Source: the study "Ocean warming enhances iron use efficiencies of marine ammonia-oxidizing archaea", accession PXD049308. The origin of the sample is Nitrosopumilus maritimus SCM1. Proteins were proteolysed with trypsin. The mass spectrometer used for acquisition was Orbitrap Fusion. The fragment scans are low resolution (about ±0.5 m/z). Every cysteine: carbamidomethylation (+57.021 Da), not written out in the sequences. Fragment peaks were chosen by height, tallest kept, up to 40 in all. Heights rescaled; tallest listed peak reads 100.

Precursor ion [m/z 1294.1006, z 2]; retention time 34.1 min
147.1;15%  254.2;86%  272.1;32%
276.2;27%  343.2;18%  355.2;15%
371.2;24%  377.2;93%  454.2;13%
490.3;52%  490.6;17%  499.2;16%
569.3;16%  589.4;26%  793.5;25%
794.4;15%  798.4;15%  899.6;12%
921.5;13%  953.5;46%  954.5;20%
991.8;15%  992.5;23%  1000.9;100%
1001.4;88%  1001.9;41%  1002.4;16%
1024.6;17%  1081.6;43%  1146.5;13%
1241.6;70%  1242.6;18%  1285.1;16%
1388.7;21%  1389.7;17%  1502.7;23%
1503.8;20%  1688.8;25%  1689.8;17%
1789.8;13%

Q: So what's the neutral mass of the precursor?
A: The m/z less the proton mass (1.00728), all multiplied by 2, is 2586.187 Da.

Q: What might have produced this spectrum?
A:
* GTLVTDPNTGENFCGACGFVITEK, 99%

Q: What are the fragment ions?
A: y(1) +K 147.1 | y(2) +E 276.2 | y(3) +T 377.2 | y(4) +I 490.3 | y(5) +V 589.4 | y(7) +GF 793.5 | y(8) +C 953.5 | y(9) +A 1024.6 | y(10) +G 1081.6 | y(11) +C 1241.6 | y(12) +F 1388.7 | y(13) +N 1502.7 | y(15) +GE 1688.8 | y(16) +T 1789.8 | y(18)^2 +PN 1000.9 | b(3) +GTL 272.1 | b(4) +V 371.2 | b(8) 798.4 | b(9) +T 899.6 | b(3)-H2O 254.2 | b(5)-H2O 454.2 | b(6)-H2O 569.3 | p-H2O^2 1285.1 | y(7) 13C 794.4 | y(8) 13C 954.5 | y(11) 13C 1242.6 | y(12) 13C 1389.7 | y(13) 13C 1503.8 | y(15) 13C 1689.8

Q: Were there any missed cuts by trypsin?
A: No missed sites.

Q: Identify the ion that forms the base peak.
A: mz=1000.9; ion=y(18)^2; description=the last 18 residues (PNTGENFCGACGFVITEK), charge 2+

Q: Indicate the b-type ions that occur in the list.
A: b3, b4, b8 and b9.